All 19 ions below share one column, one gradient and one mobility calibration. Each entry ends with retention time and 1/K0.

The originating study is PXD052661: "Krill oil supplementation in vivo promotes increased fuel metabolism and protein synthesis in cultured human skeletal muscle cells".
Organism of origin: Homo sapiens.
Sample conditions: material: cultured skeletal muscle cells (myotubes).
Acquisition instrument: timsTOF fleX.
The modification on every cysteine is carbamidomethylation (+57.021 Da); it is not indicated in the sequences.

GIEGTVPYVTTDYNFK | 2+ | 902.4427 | 34.6 min | 1.003
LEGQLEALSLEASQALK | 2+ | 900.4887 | 44.0 min | 1.031
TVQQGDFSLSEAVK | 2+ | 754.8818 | 25.5 min | 0.948
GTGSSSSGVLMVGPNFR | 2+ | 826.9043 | 29.7 min | 0.966
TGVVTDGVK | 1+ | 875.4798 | 9.9 min | 1.248
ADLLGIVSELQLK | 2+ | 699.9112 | 54.7 min | 0.963
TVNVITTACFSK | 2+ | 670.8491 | 25.4 min | 0.872
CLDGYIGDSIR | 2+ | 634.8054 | 25.8 min | 0.875
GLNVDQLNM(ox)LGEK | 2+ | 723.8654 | 27.7 min | 0.912
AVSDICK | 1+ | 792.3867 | 8.2 min | 1.173
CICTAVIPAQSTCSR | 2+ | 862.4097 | 21.4 min | 0.979
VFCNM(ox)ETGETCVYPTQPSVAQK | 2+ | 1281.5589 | 23.5 min | 1.211
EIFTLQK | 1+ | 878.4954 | 22.2 min | 1.247
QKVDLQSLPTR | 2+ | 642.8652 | 17.1 min | 0.873
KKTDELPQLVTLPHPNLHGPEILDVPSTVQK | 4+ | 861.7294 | 38.6 min | 0.945
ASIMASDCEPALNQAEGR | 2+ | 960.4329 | 23.0 min | 1.025
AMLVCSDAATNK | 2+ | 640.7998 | 14.5 min | 0.865
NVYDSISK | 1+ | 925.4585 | 13.3 min | 1.271
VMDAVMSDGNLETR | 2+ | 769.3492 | 23.6 min | 0.950